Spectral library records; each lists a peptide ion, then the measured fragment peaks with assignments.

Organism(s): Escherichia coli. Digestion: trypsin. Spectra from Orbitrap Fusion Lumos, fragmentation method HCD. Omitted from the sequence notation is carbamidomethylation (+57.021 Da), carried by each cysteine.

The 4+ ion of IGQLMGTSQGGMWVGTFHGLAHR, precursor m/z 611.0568
159.092 211 imm. W
175.119 53 y1
178.289 116
216.099 59 internal SQ
242.187 174
299.172 242 b3
345.695 53 y6(2+)
385.698 55
412.257 148 b4
421.886 52
427.561 131 y11(3+)
430.213 52 internal GQLM
449.728 54
471.242 54 y12(3+)
487.244 84
498.264 643 y9(2+)
515.755 53
543.298 212 b5
545.939 56
546.272 87
547.798 567 y10(2+)
551.942 90 y15(3+)
553.322 143 y5
575.279 78
580.515 145
580.766 233
580.953 79 y16(3+)
581.288 120 y16(3+)+i
588.508 67
602.302 125
602.551 102
606.554 179 precursor-18(4+)
606.805 290 precursor-17(4+)
607.054 188 precursor-17(4+)+i
627.639 51
627.973 78
633.643 113 y18(3+)
633.977 144 y18(3+)+i
640.838 739 y11(2+)
651.280 133
677.323 139 y19(3+)
683.358 66 b7-18
690.381 84 y6
700.814 367
701.368 82 b7
706.359 135 y12(2+)
707.273 60
734.870 279 y13(2+)
750.349 128
763.380 999 y14(2+)
768.916 56
818.898 112 y15-17(2+)
820.357 73
827.409 148 y15(2+)
829.277 65
837.450 57 y7
870.925 86 y16(2+)
942.361 52
949.960 62 y18(2+)
962.540 166
995.519 203 y9
1030.501 166 b11
1094.588 58 y10
1161.541 130 b12
Conf.: confident, 99%